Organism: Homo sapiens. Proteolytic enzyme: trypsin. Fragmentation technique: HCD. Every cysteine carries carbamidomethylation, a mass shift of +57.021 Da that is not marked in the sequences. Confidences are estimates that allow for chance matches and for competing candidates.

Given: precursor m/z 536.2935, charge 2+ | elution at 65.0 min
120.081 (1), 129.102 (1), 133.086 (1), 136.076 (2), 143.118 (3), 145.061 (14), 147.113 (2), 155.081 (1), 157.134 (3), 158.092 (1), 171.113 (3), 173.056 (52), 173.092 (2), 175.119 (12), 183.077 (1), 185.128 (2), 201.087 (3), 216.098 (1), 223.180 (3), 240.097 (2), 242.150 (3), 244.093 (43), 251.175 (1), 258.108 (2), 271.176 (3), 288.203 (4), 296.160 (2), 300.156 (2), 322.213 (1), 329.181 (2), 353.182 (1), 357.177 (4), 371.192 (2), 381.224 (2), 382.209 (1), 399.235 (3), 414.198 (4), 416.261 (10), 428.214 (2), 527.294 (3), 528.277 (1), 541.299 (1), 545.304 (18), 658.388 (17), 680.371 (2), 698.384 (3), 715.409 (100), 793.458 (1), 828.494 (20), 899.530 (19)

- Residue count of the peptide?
  The peptide has 9 residues.

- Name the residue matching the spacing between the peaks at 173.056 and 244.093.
  Peak-to-peak difference 71.037; matches alanine (A), residue mass 71.037.

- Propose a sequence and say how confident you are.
  (carb)-EALGLEQLR - very high, 99%

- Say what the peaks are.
  y1 (175.119) | y2 (288.203) | y3 (416.261) | y4 (545.304) | y5 (658.388) | y6 (715.409) | y7 (828.494) | y8 (899.530) | b1 (173.056) | b2 (244.093) | b3 (357.177) | b4 (414.198) | y1-NH3 (158.092) | y2-NH3 (271.176) | y3-NH3 (399.235) | y4-H2O (527.294) | y4-NH3 (528.277) | y6-NH3 (698.384) | a1 (145.061) | a2 (216.098) | a3 (329.181) | int(LG-CO) (143.118) | int(AL-CO) (157.134) | int(LG) (171.113) | int(AL) (185.128) | int(EQ-H2O) (240.097) | int(QL) (242.150) | int(EQ) (258.108) | int(GLE) (300.156) | int(LEQ-H2O) (353.182) | int(LEQ) (371.192) | int(GLEQ) (428.214)

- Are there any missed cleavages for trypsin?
  No, none.

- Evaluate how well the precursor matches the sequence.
  From the calculated m/z, 536.2933, an error of +0.4 ppm follows.